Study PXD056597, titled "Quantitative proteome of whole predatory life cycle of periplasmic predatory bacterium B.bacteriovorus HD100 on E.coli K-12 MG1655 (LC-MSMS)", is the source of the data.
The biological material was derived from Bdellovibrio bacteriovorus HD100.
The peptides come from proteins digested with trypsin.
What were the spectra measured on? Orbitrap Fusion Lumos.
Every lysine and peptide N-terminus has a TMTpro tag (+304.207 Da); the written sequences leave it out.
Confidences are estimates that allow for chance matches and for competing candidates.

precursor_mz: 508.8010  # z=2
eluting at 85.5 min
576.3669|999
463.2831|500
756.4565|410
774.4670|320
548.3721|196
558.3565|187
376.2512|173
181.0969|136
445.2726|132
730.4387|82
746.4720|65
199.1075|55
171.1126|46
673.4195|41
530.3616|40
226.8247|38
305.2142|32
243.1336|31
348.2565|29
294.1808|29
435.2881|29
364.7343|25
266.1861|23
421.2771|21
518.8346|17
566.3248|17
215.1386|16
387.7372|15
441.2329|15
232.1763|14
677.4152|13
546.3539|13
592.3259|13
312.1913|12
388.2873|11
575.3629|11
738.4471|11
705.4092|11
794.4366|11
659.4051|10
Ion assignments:
- y2, 215.1386
- cleaved tag, 305.2142
- y4, 441.2329
- a3, 548.3721
- b3-H2O, 558.3565
- b3, 576.3669
- b4, 673.4195
Best candidate: SLAPEVP
Estimated confidence: 65%